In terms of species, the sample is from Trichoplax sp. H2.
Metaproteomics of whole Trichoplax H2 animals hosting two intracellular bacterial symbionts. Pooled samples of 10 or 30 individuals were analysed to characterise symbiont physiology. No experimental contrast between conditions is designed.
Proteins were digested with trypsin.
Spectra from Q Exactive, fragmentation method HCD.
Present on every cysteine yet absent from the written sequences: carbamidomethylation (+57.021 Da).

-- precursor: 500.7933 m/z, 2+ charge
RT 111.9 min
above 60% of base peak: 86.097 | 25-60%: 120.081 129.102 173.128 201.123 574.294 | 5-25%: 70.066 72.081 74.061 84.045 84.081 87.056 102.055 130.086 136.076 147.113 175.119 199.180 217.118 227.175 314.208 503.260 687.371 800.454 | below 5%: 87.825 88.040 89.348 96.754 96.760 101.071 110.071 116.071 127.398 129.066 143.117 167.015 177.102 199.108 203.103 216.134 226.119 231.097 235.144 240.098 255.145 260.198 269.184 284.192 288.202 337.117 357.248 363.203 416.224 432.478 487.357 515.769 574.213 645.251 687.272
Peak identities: 175.119 -> y1, 416.224 -> y4, 503.260 -> y5, 574.294 -> y6, 687.371 -> y7, 800.454 -> y8, 201.123 -> b2, 314.208 -> b3, 255.145 -> y2-NH3, 173.128 -> a2, 199.180 -> internal-II-CO, 227.175 -> internal-II, 70.066 -> immonium P, 86.097 -> immonium L/I
What it could be:
1) SIILASGSPR (secure, 99%)
Modifications: none | Elemental formula: C43H77N13O14 | Monoisotopic mass: 999.5713 Da